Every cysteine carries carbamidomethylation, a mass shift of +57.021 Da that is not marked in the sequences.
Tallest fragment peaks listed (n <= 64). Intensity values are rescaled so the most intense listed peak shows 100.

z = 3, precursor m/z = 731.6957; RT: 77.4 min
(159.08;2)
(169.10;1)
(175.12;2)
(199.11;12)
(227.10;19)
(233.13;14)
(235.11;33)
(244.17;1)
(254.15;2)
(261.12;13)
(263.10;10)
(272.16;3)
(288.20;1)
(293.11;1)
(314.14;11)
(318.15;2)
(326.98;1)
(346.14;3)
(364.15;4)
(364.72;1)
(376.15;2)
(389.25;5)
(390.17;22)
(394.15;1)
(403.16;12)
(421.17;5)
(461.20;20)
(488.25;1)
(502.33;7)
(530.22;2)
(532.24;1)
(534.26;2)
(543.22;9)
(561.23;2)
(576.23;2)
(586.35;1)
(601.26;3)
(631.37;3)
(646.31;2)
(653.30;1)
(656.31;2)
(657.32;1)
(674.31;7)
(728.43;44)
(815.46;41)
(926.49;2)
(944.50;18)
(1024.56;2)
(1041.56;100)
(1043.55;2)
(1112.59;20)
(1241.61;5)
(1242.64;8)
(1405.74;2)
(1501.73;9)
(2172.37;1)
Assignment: DFTGISAPYEAPESPEITIR, probability 99%
Chemical formula: C98H149N23O34; Error: +0.7 ppm; Bond coverage: 15 of 19; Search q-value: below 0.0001; Protein: Adenylyl-sulfate kinase (SMACR_08456, A0A8S8ZC33); Position in protein: 162-181; Taxon: Sordaria macrospora; Neutral mass: 2192.065 Da
Fragment matches:
175.12  y1
288.20  y2
389.25  y3
502.33  y4
631.37  y5
728.43  y6
364.72  y6^2
815.46  y7
944.50  y8
1041.56  y9
1112.59  y10
1501.73  y13
263.10  b2
364.15  b3
421.17  b4
534.26  b5
926.49  y8-H2O
346.14  b3-H2O
403.16  b4-H2O
674.31  b7-H2O
235.11  a2
159.08  internal-TG
169.10  internal-AP
199.11  internal-PE-CO
227.10  internal-PE
233.13  internal-PY-CO
254.15  internal-TGI-H2O
261.12  internal-PY
272.16  internal-TGI
293.11  internal-YE
314.14  internal-PES
390.17  internal-PYE
461.20  internal-APYE

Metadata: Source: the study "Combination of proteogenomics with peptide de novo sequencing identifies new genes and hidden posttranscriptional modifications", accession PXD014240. The sample derives from Sordaria macrospora. The sample: strain: R19027 (wild type); genotype: wild type; genome: PRJNA391581; material: mycelium; time: 7 days; medium: BMM liquid medium; method: trypsin digestion, pH 8. Proteins were digested with trypsin.